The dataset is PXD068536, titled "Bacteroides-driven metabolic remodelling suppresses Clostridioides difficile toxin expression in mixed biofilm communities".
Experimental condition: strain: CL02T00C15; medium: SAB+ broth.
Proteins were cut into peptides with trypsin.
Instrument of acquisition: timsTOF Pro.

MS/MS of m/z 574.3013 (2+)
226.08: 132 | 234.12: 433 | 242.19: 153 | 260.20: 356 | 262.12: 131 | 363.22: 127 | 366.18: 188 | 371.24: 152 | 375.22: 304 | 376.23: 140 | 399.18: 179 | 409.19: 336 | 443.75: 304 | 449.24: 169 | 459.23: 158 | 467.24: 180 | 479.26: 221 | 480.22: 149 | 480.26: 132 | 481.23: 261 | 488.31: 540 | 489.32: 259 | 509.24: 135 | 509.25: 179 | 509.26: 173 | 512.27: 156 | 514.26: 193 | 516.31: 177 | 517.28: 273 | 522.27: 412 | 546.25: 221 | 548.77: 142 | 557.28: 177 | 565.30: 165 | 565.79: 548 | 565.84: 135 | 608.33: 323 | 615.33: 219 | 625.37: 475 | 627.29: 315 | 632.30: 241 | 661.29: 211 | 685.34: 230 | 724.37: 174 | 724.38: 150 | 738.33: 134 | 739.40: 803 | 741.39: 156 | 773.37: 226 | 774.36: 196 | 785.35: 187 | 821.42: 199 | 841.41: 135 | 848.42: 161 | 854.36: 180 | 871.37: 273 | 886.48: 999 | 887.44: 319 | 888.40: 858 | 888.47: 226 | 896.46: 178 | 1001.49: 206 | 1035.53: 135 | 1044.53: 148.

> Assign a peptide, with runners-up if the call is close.
NFFNHIDIK (99%)

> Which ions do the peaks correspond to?
mz,ion
234.12,a2
260.20,y2
262.12,b2
366.18,HID internal
375.22,y3
409.19,b3
479.26,HIDI internal
480.22,NHID internal
488.31,y4
517.28,y8²⁺
546.25,FFNH internal
565.30,p-H2O²⁺
565.79,p-NH3²⁺
625.37,y5
739.40,y6
773.37,b6
871.37,b7-NH3
886.48,y7
888.40,b7
1001.49,b8

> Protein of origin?
Glucosamine-6-phosphate deaminase (nagB, A0A5C6KSB9), residues 92 to 100.

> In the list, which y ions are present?
y2, y3, y4, y5, y6, y7 and y8.

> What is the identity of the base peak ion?
The peak at m/z 886.48 comes from y7, that is, the last 7 residues (FNHIDIK), charge 1+.

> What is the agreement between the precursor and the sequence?
Theoretical m/z 574.2984; mass error +5.1 ppm.